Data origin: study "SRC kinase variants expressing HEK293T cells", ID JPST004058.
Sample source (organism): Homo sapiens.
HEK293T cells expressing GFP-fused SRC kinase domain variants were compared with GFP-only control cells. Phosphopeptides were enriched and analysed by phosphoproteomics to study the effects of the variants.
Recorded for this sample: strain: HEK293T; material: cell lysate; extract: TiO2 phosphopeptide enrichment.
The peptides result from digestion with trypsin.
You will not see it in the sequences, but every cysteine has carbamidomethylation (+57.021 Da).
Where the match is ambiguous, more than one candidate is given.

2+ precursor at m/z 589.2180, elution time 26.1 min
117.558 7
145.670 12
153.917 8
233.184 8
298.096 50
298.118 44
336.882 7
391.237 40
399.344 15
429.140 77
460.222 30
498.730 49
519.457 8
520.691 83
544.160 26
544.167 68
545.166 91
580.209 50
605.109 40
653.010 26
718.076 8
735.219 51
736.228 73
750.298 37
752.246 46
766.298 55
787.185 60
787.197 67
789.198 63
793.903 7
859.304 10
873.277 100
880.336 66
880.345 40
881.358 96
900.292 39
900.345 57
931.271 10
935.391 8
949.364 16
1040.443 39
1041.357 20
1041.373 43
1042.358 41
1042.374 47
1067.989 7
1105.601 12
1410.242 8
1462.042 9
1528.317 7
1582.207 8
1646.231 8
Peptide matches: {"HCMDY[+79.9663]LMK": "99%"}
Molecular formula: C46H73N12O16PS3 | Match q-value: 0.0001 | Protein: OTU domain-containing protein 5 (OTUD5, Q96G74) | Order taken from the database: M7-K8
What each peak is: 298.096 = b2, 391.237 = y3, 429.140 = b3, 520.691 = y7++, 544.167 = b4, 580.209 = precursor-H2O++, 787.197 = b5, 880.336 = y6, 900.292 = b6